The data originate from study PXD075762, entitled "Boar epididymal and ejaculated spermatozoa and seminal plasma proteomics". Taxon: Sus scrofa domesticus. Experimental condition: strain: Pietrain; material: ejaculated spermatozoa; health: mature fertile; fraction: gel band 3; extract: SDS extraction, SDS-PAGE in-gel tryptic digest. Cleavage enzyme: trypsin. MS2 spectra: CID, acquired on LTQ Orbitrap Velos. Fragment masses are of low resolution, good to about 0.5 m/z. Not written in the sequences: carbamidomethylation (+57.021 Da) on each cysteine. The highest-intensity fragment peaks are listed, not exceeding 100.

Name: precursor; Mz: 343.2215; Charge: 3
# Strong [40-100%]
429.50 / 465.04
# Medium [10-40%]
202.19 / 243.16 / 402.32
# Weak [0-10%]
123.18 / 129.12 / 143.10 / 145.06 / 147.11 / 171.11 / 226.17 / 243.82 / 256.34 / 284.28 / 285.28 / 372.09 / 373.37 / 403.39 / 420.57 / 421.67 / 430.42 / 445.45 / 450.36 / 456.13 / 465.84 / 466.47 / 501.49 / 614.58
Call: VADKIQLIK
Confidence: 0.99
Calculated monoisotopic mass: 1026.6437 Da; Mass error: -1.0 ppm; Bonds covered: 3 of 8; Residues whose order the peaks leave open: K4-K9
Peaks accounted for: 143.10 is a2; 171.11 is b2; 243.16 is y2-NH3; 372.09 is y6 2+; 420.57 is y7-H2O 2+; 429.50 is y7 2+; 465.04 is y8 2+